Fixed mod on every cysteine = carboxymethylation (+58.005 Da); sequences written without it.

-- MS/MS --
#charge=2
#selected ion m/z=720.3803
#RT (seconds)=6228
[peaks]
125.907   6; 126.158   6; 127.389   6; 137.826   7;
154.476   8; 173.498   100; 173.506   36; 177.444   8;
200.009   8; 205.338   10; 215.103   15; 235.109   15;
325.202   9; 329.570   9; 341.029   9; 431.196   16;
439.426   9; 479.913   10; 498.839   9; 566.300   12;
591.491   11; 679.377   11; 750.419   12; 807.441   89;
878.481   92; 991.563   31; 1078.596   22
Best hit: VDFSLAGALNTGFK (99%)
Modified residues: none
Chemical formula: C66H102N16O20
Calculated monoisotopic mass: 1438.7456 Da
Error: +0.3 ppm
Intensity explained: 55%
Observed mass: 1438.746 Da
Stretches of unproven order: V1-D2, N10-K14
Matched peaks: {"b(2)": 215.103, "internal FS": 235.109, "b(4)-H2O": 431.196, "y(5)": 566.300, "y(6)": 679.377, "y(7)": 750.419, "y(8)": 807.441, "y(9)": 878.481, "y(10)": 991.563, "y(11)": 1078.596}

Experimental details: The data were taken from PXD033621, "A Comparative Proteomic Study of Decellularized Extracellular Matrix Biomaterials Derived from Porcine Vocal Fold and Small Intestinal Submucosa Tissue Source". The sample was prepared from Sus scrofa. Recorded for this sample: material: vocal fold; treatment: native (not decellularized). Digestion protease: trypsin. Instrument | Orbitrap Fusion.